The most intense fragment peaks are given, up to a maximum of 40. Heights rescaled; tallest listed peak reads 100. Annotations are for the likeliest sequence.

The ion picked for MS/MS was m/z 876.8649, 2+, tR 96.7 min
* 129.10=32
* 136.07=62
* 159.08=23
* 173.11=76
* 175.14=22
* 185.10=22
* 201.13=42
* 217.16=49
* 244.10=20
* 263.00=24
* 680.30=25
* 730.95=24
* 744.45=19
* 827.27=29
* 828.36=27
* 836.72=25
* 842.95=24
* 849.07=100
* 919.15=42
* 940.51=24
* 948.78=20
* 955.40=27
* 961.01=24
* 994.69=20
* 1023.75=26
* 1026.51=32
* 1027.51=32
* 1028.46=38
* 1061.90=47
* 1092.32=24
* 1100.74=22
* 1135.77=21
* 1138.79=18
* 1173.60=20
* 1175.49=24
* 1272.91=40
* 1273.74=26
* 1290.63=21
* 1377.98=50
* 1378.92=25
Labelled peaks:
1028.46 y9
1175.49 y10
1290.63 y11
201.13 b2
129.10 y1-H2O
940.51 y8-NH3
173.11 a2
Leading candidate: TVM[Oxidation]DDFAQFLDTCCK
Confidence: good
Elemental formula: C74H113N17O26S3
Theoretical neutral mass: 1751.7205 Da
Mass error: -3.0 ppm
Share of listed intensity explained: 20%
Bonds covered: 4 of 14
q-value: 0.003
Order taken from the database: T1-V2, M3-D4, A7-K15

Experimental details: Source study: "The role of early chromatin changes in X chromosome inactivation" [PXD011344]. Biological source: Mus musculus. Recorded for this sample: strain: TX1072 female embryonic stem cell line or derived clone; material: embryonic stem cell nuclear extract; extract: anti-FLAG immunoprecipitation, on-bead digest. For digestion, trypsin was used. Mass spectrometer Orbitrap Fusion, fragmentation HCD. Low-resolution MS/MS; allow 0.5 m/z on fragment masses.